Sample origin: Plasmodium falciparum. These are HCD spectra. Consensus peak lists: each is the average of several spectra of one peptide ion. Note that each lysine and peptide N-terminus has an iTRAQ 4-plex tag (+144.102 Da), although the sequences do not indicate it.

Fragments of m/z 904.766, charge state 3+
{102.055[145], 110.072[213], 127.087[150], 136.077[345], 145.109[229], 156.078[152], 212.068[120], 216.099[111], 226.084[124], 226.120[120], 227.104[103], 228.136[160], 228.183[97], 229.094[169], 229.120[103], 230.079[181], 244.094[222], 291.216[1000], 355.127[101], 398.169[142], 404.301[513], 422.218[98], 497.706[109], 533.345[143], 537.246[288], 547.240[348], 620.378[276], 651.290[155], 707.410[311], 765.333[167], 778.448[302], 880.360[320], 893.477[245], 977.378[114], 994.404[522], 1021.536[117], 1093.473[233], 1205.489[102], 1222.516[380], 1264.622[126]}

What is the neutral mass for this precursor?
2711.276 Da. Working: subtract the proton mass 1.00728 from the m/z, then multiply by 3.

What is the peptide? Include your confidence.
YNDNNDNVEILNEQDASSELK, firm, 99%

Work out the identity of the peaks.
102.055: imm(E), 136.077: imm(Y), 145.109: intact tag, 216.099: internal NE-CO, 226.084: internal NE-H2O, 228.136: internal LN, 229.094: internal NN, 229.120: internal VE, 230.079: internal ND, 244.094: internal NE, 291.216: y1, 404.301: y2, 422.218: b2, 533.345: y3, 537.246: b3, 620.378: y4, 651.290: b4, 707.410: y5, 765.333: b5, 778.448: y6, 880.360: b6, 893.477: y7, 977.378: b7-NH3, 994.404: b7, 1021.536: y8, 1093.473: b8, 1205.489: b9-NH3, 1222.516: b9, 1264.622: y10

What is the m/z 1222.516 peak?
m/z: 1222.516 | Ion: b9 | Description: the first 9 residues (YNDNNDNVE), charge 1+

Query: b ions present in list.
b2, b3, b4, b5, b6, b7, b8 and b9.

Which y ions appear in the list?
y1, y2, y3, y4, y5, y6, y7, y8 and y10.